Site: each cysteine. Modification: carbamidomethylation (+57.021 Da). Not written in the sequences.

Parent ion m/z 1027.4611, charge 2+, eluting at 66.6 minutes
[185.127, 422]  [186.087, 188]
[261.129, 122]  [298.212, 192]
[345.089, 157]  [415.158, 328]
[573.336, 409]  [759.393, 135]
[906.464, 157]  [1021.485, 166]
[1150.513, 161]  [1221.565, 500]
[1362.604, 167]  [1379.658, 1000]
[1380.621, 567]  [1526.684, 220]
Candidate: GQNDLM(+15.99)GTAEDFADQFLR(+10.01)
Estimated confidence: 0.99
Modified residues: oxidation on M6 and a heavy SILAC label on R18 | Molecular formula: C80[13C]6H130N20[15N]4O32S | Intensity explained: 82% | Cleavages seen: 11 of 17 | From protein: Surfeit locus protein 4 (SURF4, O15260) | Residues: 2-19
Fragment assignments:
1379.66  y12+
1221.57  y10+
185.13  y1+
573.34  y4+
415.16  b4+
1526.68  y13+
298.21  y2+
186.09  b2+
1362.60  y12-NH3+
1021.49  y8+
906.46  y7+
759.39  y6+
261.13  int. LM(+15.99)

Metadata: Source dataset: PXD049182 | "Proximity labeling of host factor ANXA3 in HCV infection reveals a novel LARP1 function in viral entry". Sample details: organism: Homo sapiens; hepatitis C virus; strain: Huh7.5; material: cell lysate streptavidin pull-down; extract: biotinylated proteins, streptavidin enrichment, in-gel trypsin digest. Protease used: trypsin. The peptide ions were fragmented by HCD; the mass spectrometer was Q Exactive.